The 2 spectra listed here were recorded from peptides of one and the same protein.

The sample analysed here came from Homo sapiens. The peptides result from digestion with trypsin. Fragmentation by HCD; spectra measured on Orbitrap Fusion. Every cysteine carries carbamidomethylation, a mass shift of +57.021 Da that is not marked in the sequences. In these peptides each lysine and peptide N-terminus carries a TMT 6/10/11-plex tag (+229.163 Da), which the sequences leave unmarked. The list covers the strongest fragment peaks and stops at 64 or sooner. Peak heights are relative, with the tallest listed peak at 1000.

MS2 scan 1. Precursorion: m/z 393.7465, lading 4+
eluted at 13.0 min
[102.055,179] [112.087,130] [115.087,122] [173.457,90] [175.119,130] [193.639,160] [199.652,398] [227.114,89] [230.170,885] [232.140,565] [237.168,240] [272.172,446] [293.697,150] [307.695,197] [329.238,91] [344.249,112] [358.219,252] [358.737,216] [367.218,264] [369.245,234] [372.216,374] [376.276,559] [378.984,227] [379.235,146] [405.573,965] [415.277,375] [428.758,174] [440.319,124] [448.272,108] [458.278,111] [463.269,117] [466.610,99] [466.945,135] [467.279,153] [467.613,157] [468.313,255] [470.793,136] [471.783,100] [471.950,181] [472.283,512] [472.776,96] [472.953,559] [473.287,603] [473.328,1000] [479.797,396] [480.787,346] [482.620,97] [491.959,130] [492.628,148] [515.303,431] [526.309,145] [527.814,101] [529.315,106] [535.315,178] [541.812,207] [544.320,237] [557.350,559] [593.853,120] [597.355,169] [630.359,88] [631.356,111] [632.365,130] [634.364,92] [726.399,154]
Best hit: RVEELSRPK
Estimated probability: 0.99
Could also be: none
Fragment annotation: 102.06 (immonium E), 112.09 (immonium R-NH3), 193.64 (b1^2), 230.17 (intact tag), 237.17 (y2^2), 307.70 (b3^2), 358.74 (y4^2), 367.22 (b7^3), 372.22 (b4^2), 376.28 (y1), 415.28 (y5^2), 428.76 (b5^2), 463.27 (b6-H2O^2), 468.31 (b2-NH3), 470.79 (y6-H2O^2), 473.33 (y2), 479.80 (y6^2), 535.32 (y7-H2O^2), 541.81 (b7-NH3^2), 544.32 (y7^2), 593.85 (y8^2), 597.36 (b3-NH3), 726.40 (b4-NH3)

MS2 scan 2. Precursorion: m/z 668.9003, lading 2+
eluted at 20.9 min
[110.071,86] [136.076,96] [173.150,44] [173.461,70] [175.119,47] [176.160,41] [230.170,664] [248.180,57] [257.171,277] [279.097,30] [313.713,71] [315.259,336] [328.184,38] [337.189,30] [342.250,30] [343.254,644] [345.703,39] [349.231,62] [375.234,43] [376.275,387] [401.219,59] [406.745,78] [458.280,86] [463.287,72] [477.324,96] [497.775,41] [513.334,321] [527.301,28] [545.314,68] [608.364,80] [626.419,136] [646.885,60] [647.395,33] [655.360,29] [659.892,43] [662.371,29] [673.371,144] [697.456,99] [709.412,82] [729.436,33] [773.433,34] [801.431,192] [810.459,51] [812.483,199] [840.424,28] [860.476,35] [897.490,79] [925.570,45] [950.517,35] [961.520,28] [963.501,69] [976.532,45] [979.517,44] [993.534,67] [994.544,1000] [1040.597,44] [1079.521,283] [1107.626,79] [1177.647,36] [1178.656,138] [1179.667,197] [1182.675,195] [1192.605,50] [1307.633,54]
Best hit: LPSTTMTK
Estimated probability: 0.99
Could also be: none
Fragment annotation: 230.17 (intact tag), 315.26 (a1), 343.25 (b1), 376.28 (y1), 477.32 (y2), 497.78 (y7^2), 608.36 (y3), 659.89 (parent-H2O^2), 709.41 (y4), 729.44 (b5), 810.46 (y5), 860.48 (b6), 897.49 (y6), 961.52 (b7), 976.53 (y7-H2O), 994.54 (y7)

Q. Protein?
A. Sperm microtubule associated protein 2 (SPMAP2, Q9P2T0).

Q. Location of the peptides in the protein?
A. LPSTTMTK (111-118), RVEELSRPK (193-201).

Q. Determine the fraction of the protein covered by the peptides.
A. They cover 17 of 379 residues (4%).